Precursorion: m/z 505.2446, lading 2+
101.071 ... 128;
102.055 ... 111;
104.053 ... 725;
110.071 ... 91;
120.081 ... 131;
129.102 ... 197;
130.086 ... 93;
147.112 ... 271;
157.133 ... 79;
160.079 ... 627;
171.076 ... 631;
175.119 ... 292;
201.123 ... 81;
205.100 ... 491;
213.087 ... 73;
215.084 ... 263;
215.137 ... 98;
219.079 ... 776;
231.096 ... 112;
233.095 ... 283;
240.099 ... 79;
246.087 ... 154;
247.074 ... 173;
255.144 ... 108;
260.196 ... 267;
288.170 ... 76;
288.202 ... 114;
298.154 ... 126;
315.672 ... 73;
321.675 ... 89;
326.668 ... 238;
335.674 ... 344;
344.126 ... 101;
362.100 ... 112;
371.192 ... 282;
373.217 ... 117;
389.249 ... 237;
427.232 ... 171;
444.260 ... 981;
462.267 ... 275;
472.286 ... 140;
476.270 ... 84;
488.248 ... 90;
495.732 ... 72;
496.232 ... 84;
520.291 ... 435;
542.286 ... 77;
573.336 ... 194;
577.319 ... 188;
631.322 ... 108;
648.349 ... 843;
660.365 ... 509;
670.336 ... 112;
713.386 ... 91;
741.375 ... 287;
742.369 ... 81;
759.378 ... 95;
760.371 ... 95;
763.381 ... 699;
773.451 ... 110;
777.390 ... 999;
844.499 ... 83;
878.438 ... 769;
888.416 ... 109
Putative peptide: MTEQMTLR
Estimated confidence: 0.99
PTMs: none | Chemical formula: C40H72N12O14S2 | Calculated mass: 1008.4732 Da | Share of listed intensity explained: 39% | Bonds covered: 7 of 7 | Precursor neutral mass: 1008.475 Da | Order not shown by the fragments: none
Interpreted peaks: y_1 +R 175.119, y_2 +L 288.202, y_3 +T 389.249, y_4 +M 520.291, y_5 +Q 648.349, y_6 +E 777.390, y_7 +T 878.438, b_2 +MT 233.095, y_5-NH3 631.322, y_5-H2O²⁺ 315.672, y_6-H2O 759.378, y_6-NH3 760.371, b_2-H2O 215.084, b_3-H2O 344.126, a_2 205.100, prec-H2O²⁺ 496.232, Q immonium 101.071, E immonium 102.055, M immonium 104.053

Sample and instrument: The analysed material came from Homo sapiens. Experimental condition: material: cell line; strain: 59M. The peptides result from digestion with trypsin. The method of fragmentation was HCD.